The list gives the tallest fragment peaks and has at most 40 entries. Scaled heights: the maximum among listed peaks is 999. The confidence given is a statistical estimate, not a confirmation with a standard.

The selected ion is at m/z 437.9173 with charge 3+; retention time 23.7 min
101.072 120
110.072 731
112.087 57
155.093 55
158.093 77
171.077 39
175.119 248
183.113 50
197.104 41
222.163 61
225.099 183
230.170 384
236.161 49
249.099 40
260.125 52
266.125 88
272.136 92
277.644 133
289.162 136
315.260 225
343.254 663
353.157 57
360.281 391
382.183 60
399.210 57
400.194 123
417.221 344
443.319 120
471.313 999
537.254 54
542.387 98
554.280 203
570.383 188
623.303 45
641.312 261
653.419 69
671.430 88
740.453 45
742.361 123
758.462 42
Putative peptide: (tmt)-IQVTSHQNR - 0.99
Molecular formula: C52[13C]4H95N18[15N]O17; Monoisotopic mass: 1310.7258 Da; Precursor mass error: +3.3 ppm; Share of listed intensity explained: 88%; Backbone bonds with an ion: 8 of 8; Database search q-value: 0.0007; Source protein: Ubiquitin-like modifier-activating enzyme 1 (Uba1, Q02053); Position in protein: 543-551; Precursor neutral mass: 1310.730 Da; Residues whose order the peaks leave open: none
Explained peaks: immonium Q (101.072), immonium H (110.072), immonium R-NH3 (112.087), y1-NH3 (158.093), y1 (175.119), internal SH-CO (197.104), internal SH (225.099), tag ion (230.170), internal HQ (266.125), y2-NH3 (272.136), y4++ (277.644), y2 (289.162), a1 (315.260), b1 (343.254), internal SHQ (353.157), y3-H2O (399.210), y3-NH3 (400.194), y3 (417.221), a2 (443.319), b2 (471.313), y4-NH3 (537.254), a3 (542.387), y4 (554.280), b3 (570.383), y5-H2O (623.303), y5 (641.312), b4-H2O (653.419), b4 (671.430), b5-H2O (740.453), y6 (742.361), b5 (758.462)

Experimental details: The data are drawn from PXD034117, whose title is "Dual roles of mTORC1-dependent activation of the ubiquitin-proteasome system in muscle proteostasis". The sample originates from Mus musculus. Recorded for this sample: material: skeletal muscle. Cleaved with trypsin. Instrument = Q Exactive HF.